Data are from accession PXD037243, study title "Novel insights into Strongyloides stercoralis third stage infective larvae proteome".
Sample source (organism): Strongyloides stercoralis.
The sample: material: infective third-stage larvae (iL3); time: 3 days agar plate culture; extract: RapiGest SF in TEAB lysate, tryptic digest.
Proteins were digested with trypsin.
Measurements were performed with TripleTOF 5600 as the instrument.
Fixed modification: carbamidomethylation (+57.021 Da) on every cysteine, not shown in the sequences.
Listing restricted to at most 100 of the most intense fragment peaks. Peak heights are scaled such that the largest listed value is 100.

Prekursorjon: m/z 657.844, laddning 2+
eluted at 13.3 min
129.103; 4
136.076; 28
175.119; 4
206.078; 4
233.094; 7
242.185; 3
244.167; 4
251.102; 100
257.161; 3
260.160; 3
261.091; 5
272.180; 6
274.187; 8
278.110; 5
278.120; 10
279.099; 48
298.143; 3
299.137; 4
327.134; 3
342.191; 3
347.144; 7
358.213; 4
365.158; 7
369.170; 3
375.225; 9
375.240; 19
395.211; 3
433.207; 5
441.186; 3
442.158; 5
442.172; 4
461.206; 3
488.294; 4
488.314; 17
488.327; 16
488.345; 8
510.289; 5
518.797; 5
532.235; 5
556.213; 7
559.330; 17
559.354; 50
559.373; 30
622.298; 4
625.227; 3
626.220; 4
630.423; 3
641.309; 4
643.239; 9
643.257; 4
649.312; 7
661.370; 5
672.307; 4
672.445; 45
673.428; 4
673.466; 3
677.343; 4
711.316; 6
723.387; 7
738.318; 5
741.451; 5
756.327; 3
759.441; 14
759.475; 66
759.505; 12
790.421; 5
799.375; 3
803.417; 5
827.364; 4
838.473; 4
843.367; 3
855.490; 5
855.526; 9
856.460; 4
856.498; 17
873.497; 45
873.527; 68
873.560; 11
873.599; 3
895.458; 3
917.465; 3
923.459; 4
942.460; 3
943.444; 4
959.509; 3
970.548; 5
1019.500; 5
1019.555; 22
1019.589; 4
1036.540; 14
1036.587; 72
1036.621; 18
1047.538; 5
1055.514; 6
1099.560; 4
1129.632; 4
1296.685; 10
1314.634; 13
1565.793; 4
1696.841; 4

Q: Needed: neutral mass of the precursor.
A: 1313.673 Da, i.e. (m/z − 1.00728) × 2.

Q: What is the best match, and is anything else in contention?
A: DYYNSLALTVR (99%)

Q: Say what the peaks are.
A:
imm Y: 136.076
y1+: 175.119
a2+: 251.102
y2-NH3+: 257.161
b2-H2O+: 261.091
y2+: 274.187
b2+: 279.099
internal YY: 327.134
y3-NH3+: 358.213
y3+: 375.240
b3+: 442.158
y4+: 488.314
y9-NH3++: 510.289
y9++: 518.797
b4+: 556.213
y5+: 559.354
b5-H2O+: 625.227
b5-NH3+: 626.220
b5+: 643.239
y6+: 672.445
b6-H2O+: 738.318
y7-H2O+: 741.451
b6+: 756.327
y7+: 759.475
b7+: 827.364
y8-H2O+: 855.490
y8-NH3+: 856.498
y8+: 873.527
y9-NH3+: 1019.555
y9+: 1036.587

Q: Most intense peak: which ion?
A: The peak at m/z 251.102 belongs to a2+, i.e. the first 2 residues (DY), charge 1+, minus CO.